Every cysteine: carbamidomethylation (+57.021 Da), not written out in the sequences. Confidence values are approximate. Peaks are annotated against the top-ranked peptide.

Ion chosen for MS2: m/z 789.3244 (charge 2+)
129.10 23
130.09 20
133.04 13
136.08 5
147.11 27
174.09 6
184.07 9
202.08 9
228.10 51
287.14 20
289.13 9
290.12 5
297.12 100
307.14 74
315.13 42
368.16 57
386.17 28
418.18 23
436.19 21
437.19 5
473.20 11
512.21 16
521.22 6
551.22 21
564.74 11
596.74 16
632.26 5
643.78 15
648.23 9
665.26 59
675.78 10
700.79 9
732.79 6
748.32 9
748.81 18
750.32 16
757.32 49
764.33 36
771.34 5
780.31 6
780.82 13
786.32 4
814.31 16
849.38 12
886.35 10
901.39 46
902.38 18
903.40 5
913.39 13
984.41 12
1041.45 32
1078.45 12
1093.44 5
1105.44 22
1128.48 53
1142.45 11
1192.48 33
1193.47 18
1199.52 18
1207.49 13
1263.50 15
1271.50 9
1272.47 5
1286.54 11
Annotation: {"147.11": "y1 +K", "307.14": "y2 +C", "436.19": "y3 +E", "551.22": "y4 +D", "665.26": "y5 +N", "764.33": "y6 +V", "901.39": "y7 +H", "1105.44": "y9 +GM[Oxidation]", "1192.48": "y10 +S", "596.74": "y10 2+", "1263.50": "y11 +A", "632.26": "y11 2+", "675.78": "y12 2+ +S", "732.79": "y13 2+ +N", "228.10": "b2 +[Acetyl]-AN", "315.13": "b3 +S", "386.17": "b4 +A", "473.20": "b5 +S", "814.31": "b8 +GM[Oxidation]H", "913.39": "b9 +V", "1142.45": "b11 +ND", "1271.50": "b12 +E", "129.10": "y1-H2O", "130.09": "y1-NH3", "289.13": "y2-H2O", "290.12": "y2-NH3", "418.18": "y3-H2O", "648.23": "y5-NH3", "1041.45": "y9-CH4SO", "1128.48": "y10-CH4SO", "564.74": "y10-CH4SO 2+", "1199.52": "y11-CH4SO", "643.78": "y12-CH4SO 2+", "700.79": "y13-CH4SO 2+", "297.12": "b3-H2O", "368.16": "b4-H2O", "512.21": "b6-H2O", "750.32": "b8-CH4SO", "1078.45": "b11-CH4SO", "287.14": "a3", "757.32": "p-CH4SO 2+", "780.31": "p-H2O 2+", "780.82": "p-NH3 2+", "174.09": "int NS-CO", "184.07": "int NS-H2O", "202.08": "int NS", "133.04": "imm(C(cam))"}
Assignment: [Acetyl]-ANSASGM[Oxidation]HVNDECK (confidence 99%)
PTMs: acetylation on the N-terminus and oxidation on M7
Calculated mass: 1576.6246 Da
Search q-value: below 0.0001
Order not shown by the fragments: G6-M7

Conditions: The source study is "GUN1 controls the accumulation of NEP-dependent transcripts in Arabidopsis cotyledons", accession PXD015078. organism=Arabidopsis thaliana. Sample conditions: strain: Col-0; genotype: wild type; material: seedlings (cotyledons); treatment: lincomycin; time: 6 days after sowing; extract: soluble protein fraction. The digestion used trypsin. Acquisition instrument: Q Exactive.